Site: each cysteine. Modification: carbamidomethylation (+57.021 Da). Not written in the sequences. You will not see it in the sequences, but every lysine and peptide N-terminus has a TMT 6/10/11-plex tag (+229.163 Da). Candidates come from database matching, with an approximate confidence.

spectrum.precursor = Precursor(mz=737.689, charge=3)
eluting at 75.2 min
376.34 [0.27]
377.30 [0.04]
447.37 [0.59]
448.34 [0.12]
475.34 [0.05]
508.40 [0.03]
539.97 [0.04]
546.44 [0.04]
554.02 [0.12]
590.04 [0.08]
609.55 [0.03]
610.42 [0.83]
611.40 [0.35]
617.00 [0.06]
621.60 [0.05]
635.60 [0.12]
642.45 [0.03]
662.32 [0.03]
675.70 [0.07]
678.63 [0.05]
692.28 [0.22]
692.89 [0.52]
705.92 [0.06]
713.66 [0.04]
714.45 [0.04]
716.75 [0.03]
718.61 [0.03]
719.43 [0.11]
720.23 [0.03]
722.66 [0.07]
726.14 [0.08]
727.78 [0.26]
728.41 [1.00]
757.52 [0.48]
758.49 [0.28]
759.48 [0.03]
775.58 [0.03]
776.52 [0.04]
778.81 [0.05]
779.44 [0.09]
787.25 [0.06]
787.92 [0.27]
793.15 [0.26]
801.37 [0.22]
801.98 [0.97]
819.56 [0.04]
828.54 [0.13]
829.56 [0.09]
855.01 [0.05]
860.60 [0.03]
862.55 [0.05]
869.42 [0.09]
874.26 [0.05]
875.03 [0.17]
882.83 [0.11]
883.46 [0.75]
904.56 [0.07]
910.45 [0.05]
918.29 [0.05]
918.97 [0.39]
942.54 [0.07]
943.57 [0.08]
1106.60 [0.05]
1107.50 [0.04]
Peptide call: HQFCSGCYNAFYAK
Probability correct: 0.99
Modified residues: only the fixed ones | Theoretical neutral mass: 2210.0443 Da | Share of listed intensity explained: 41% | Bonds covered: 8 of 13 | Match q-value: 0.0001 | Source protein: E3 ubiquitin-protein ligase RNF31 (RNF31, Q96EP0) | Residues: 895-908 | Protein's organism: Homo sapiens
Peak annotations:
610.42,y3
447.37,y2
757.52,y4
611.40,y3 isotope
758.49,y4 isotope
376.34,y1
727.78,b10++
801.37,b11++
692.28,b9++
828.54,y5
448.34,y2 isotope
554.02,b7++
635.60,b8++
882.83,b12++
942.54,y6
1106.60,b7
1107.50,b7 isotope
377.30,y1 isotope
642.45,b3

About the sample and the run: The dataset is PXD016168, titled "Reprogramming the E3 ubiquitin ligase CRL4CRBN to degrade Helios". In terms of species, the sample is from Homo sapiens. Sample details: run type: fraction series; strain: Jurkat; material: cells; health: T-cell acute lymphoblastic leukemia cell line; time: 4 hours; tmt channels: vehicle (DMSO) x3, ALV1 1 µM, ALV2 1 µM; fraction: 10. The proteins underwent trypsin digestion. The spectra come from Orbitrap Fusion Lumos, and fragmentation was by CID. Fragments were measured at unit resolution, so match them within 0.5 m/z.